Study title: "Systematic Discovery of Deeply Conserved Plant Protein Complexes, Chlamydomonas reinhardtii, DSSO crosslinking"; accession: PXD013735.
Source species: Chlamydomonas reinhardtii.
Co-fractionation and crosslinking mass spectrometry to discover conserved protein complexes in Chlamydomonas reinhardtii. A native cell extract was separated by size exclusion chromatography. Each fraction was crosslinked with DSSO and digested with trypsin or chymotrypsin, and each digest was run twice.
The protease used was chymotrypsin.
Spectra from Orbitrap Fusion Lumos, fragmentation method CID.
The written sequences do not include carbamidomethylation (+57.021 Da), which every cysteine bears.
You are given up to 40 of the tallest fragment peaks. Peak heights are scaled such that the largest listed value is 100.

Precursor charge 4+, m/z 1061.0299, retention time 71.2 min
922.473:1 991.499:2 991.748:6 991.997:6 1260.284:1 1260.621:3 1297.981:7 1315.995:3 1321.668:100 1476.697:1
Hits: {"VVIGVDENDQNAAKNNKGSVEAIVQATPDEVSSENRLAPY": 0.60, "other": 0.40}
Neutral mass: 4240.090 Da
Peak identities: 1476.70 -> y(13)+, 922.47 -> b(27)+++, 1260.28 -> b(36)+++, 1297.98 -> b(37)+++, 1321.67 -> b(38)+++, 1260.62 -> b(36)+++ 13C